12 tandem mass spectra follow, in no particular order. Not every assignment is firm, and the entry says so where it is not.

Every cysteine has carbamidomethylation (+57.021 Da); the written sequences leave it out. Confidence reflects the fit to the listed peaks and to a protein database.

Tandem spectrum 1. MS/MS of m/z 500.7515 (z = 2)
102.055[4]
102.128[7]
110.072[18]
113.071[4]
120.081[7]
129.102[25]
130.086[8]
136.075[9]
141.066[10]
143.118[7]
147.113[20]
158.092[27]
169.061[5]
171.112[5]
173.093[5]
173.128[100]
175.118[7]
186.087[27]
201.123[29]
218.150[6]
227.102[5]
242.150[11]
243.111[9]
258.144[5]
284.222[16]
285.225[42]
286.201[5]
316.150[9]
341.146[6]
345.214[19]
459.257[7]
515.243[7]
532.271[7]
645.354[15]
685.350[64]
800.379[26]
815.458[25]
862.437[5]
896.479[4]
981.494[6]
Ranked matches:
- LSDFDYLK (35%)
- other (65%)
Observed mass: 999.488 Da
Fragment annotation: 147.113 [y1]; 685.350 [y5]; 800.379 [y6]; 201.123 [b2]; 316.150 [b3]; 129.102 [y1-H2O]; 130.086 [y1-NH3]; 173.128 [a2]; 120.081 [immonium F]; 136.075 [immonium Y]

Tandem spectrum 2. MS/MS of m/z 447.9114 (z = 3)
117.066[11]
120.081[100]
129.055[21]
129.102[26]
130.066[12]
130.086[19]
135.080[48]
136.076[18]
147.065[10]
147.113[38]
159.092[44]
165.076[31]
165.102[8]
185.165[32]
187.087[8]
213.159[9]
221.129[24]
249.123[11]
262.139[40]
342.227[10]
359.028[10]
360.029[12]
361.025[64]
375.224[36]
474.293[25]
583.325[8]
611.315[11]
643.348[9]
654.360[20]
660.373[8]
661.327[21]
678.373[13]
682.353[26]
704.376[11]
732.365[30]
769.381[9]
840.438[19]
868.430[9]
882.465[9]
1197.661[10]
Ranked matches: unidentified
Observed mass: 1340.712 Da

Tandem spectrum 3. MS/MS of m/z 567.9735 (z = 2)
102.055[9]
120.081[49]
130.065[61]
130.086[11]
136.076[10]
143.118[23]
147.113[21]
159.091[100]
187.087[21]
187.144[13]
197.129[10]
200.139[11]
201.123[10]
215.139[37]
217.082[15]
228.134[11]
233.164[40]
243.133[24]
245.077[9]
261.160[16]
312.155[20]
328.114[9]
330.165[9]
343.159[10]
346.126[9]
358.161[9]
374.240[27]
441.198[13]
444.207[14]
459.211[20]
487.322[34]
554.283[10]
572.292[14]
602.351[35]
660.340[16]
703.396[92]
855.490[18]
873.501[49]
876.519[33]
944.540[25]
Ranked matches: no peptide assigned
Observed mass: 1133.932 Da

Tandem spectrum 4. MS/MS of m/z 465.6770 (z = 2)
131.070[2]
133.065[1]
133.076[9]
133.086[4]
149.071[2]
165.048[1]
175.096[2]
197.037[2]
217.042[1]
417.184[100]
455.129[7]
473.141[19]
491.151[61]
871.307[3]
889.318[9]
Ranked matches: no reliable match
Observed mass: 929.339 Da

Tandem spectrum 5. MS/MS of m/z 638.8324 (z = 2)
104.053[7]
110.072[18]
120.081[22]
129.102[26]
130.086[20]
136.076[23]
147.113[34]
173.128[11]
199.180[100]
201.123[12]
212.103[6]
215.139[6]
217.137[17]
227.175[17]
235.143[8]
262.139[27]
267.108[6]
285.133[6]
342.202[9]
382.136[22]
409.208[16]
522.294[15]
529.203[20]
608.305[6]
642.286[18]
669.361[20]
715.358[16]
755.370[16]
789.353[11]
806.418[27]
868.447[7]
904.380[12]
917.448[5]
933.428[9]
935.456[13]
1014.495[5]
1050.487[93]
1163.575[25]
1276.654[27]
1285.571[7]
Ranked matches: no reliable match
Observed mass: 1275.650 Da

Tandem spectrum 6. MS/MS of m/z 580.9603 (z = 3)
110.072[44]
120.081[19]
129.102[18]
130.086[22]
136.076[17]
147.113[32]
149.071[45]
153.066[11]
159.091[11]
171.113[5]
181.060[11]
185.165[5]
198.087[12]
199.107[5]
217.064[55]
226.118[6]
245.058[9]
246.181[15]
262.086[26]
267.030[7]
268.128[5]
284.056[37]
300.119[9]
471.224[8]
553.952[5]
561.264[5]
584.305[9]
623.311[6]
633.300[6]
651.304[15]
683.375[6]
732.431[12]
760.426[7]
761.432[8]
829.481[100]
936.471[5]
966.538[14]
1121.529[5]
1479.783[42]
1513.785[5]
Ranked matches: none found
Observed mass: 1739.859 Da

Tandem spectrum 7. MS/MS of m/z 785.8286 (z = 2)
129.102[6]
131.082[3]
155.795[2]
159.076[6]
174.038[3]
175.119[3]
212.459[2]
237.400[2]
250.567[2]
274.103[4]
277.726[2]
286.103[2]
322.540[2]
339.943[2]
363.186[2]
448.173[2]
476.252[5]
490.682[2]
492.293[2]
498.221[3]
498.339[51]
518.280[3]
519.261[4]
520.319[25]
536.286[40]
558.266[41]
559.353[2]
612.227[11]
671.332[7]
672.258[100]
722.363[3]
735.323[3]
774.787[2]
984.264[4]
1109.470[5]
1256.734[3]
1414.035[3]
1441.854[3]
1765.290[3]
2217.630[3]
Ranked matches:
- SADSTGGM[Oxidation]IEENSEK (75%)
- other (25%)
Observed mass: 1569.643 Da
Fragment annotation: 363.186 [y3]; 735.323 [y6]; 498.221 [y8²⁺]; 1109.470 [y10]; 159.076 [b2]; 274.103 [b3]; 129.102 [y1-H2O]; 131.082 [a2]

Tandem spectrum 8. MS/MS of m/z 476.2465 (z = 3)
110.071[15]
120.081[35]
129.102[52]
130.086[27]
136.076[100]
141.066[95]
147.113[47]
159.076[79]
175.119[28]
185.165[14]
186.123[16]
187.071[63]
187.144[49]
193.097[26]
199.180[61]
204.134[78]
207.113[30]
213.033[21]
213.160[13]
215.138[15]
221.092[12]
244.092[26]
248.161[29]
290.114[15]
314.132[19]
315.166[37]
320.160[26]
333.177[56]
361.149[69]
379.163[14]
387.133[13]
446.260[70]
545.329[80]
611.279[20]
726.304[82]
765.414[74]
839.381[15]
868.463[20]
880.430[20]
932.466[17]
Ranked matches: not identified
Observed mass: 1425.718 Da

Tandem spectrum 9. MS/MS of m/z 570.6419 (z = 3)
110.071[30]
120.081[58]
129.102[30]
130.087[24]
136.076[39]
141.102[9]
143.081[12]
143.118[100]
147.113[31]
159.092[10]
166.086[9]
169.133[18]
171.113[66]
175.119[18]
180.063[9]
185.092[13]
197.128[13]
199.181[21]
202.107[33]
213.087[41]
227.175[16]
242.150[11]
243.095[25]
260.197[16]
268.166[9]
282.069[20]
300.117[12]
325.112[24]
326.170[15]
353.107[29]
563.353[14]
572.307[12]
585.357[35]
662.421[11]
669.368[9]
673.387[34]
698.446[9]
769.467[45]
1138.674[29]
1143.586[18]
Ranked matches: unassigned
Observed mass: 1708.904 Da

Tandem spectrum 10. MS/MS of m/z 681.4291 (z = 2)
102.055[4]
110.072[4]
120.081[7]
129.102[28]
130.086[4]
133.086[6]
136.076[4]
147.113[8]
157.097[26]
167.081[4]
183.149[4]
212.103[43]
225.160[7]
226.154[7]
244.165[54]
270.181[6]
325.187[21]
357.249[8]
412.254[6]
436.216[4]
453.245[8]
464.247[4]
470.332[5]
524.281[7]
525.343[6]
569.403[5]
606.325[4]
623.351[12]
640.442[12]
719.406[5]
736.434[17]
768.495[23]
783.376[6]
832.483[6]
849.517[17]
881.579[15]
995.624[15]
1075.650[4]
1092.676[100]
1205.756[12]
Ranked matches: unidentified
Observed mass: 1360.844 Da

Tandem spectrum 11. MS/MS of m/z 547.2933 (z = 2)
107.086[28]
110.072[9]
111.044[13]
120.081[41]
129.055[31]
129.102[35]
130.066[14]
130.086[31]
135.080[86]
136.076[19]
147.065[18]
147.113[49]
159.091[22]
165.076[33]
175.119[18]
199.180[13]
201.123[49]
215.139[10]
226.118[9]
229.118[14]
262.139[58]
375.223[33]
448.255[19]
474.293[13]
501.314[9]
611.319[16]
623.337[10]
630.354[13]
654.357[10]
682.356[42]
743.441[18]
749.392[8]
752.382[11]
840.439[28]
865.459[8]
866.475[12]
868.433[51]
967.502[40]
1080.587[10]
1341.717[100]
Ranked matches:
- DIIEYAELK (85%)
- other (15%)
Precursor mass error: +1.6 ppm; Bond coverage: 4 of 8; Observed mass: 1092.572 Da
Fragment annotation: 147.113 [y1]; 623.337 [y5]; 752.382 [y6]; 865.459 [y7]; 229.118 [b2]; 129.102 [y1-H2O]; 130.086 [y1-NH3]; 201.123 [a2]; 136.076 [immonium Y]

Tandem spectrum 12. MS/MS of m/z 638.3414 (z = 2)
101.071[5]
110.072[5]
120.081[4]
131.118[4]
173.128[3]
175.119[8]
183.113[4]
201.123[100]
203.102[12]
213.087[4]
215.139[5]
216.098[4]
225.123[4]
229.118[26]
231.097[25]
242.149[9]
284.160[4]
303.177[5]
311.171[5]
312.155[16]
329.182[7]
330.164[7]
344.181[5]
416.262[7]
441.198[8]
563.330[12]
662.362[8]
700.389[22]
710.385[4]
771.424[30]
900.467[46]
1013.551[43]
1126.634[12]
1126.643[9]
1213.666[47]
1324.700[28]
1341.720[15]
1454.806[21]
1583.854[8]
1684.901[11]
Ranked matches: none found
Observed mass: 1274.668 Da

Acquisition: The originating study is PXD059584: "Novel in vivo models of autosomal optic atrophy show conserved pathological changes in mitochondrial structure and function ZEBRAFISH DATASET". This one is from Danio rerio. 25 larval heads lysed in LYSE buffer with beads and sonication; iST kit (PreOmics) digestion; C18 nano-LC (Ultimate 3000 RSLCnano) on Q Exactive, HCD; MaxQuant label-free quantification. Digestion protease: trypsin. Spectra were acquired on Q Exactive. The software merged each recognised isotope cluster into one peak at charge 1.